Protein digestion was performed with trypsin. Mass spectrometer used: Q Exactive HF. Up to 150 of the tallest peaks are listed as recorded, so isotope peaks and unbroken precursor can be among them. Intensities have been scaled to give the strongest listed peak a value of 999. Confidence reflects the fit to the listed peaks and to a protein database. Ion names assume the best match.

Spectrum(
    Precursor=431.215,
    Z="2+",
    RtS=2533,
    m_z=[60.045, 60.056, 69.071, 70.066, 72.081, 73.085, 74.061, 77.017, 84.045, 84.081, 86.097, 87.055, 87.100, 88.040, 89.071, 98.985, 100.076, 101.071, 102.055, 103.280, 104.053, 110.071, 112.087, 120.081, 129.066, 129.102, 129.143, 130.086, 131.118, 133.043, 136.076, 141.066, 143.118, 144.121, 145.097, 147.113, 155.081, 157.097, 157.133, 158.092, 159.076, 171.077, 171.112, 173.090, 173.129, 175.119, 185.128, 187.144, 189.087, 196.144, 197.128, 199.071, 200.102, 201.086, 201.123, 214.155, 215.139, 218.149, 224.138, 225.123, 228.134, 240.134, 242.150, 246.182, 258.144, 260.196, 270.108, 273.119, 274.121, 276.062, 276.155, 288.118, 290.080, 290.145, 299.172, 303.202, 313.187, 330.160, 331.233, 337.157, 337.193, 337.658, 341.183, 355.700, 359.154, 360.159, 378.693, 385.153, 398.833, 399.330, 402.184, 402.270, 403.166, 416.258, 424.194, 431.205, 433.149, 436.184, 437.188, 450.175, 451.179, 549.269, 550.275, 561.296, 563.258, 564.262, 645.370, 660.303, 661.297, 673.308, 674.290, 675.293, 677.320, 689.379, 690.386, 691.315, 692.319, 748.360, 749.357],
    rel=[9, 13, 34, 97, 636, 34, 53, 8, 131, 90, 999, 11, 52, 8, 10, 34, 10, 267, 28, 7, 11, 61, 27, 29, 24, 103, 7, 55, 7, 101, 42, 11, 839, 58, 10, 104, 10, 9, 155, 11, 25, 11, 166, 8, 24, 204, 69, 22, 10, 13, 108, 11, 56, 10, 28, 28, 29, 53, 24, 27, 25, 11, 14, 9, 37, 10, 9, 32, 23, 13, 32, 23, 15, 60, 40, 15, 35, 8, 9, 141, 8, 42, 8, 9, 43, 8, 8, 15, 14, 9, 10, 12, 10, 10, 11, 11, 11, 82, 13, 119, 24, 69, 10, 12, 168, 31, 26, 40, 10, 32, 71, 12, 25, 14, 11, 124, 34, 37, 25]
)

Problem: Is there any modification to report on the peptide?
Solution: Yes. Modification list: carbamidomethylation on C5.

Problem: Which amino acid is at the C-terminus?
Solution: Arginine, symbol R.

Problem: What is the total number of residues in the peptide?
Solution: Number of residues: 7.

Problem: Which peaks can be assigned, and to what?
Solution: {"175.119": "y1 +R", "290.145": "y2 +D", "450.175": "y3 +C(+57.02)", "563.258": "y4 +L", "691.315": "y5 +Q", "171.112": "b2 +AV", "299.172": "b3 +Q", "158.092": "y1-NH3", "273.119": "y2-NH3", "433.149": "y3-NH3", "673.308": "y5-H2O", "674.290": "y5-NH3", "337.157": "y5-H2O^2+", "143.118": "a2", "214.155": "internal-QL-CO", "228.134": "internal-VQ", "242.150": "internal-QL", "274.121": "internal-LC(+57.02)", "276.062": "internal-C(+57.02)D", "72.081": "imm(V)", "84.045": "imm(Q-NH3)", "86.097": "imm(L/I)", "88.040": "imm(D)", "101.071": "imm(Q)", "112.087": "imm(R-NH3)", "133.043": "imm(C(cam))", "73.085": "imm(V) iso1", "87.100": "imm(L/I) iso1", "144.121": "a2 iso1", "337.658": "y5-H2O^2+ iso1", "451.179": "y3 iso1", "564.262": "y4 iso1", "675.293": "y5-NH3 iso1", "692.319": "y5 iso1"}

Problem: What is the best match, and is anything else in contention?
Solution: AVQLC(+57.02)DR (99%)
Probably mixed in: IAQLC(+57.02)EK (2+), giving y1 147.113, b2 185.128, y2 276.155, b3 313.187, y3 436.184, y4 549.269, y6 748.360